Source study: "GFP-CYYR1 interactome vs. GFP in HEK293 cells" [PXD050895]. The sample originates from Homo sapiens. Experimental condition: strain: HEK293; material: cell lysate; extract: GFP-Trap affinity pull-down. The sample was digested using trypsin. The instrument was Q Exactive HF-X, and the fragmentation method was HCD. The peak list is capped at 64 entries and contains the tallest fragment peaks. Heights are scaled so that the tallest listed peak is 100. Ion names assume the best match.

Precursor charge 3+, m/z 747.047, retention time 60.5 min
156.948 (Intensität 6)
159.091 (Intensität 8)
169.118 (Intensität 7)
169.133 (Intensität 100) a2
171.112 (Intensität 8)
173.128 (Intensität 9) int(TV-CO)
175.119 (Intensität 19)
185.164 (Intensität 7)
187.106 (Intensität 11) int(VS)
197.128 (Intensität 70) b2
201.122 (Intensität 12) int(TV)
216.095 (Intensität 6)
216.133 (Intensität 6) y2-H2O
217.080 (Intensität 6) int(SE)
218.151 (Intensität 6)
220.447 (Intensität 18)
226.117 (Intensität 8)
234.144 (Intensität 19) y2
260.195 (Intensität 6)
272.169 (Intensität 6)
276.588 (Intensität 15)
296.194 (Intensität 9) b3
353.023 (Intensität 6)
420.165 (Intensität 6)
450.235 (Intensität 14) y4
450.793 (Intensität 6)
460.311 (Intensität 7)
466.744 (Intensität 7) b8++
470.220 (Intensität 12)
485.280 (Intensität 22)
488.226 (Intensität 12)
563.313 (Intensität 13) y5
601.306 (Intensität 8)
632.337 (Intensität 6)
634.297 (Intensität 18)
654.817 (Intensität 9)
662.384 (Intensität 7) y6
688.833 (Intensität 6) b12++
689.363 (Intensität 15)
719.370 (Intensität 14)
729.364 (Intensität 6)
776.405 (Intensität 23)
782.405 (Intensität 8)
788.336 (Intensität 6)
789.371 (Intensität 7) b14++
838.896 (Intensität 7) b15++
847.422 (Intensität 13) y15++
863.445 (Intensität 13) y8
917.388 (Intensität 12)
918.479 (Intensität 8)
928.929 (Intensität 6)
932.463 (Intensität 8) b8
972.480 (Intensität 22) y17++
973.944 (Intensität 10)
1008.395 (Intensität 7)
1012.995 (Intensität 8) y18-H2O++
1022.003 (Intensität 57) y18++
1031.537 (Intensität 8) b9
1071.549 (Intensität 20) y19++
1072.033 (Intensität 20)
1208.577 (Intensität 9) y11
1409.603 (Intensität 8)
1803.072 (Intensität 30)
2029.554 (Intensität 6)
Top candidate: PVVSYRETVSEESNVLCLSK
Match confidence: high, 99%
Modifications: none
Formula: C96H159N25O34S
Calculated monoisotopic mass: 2238.1202 Da
Backbone bonds with an ion: 11 of 19
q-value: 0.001
Protein: Elongation factor 2 (EEF2, P13639)
Specificity: one end was not made by the enzyme
Residues the ladder does not order: S4-Y5, R6-T8, S10-E12, S13-N14, C17-L18, S19-K20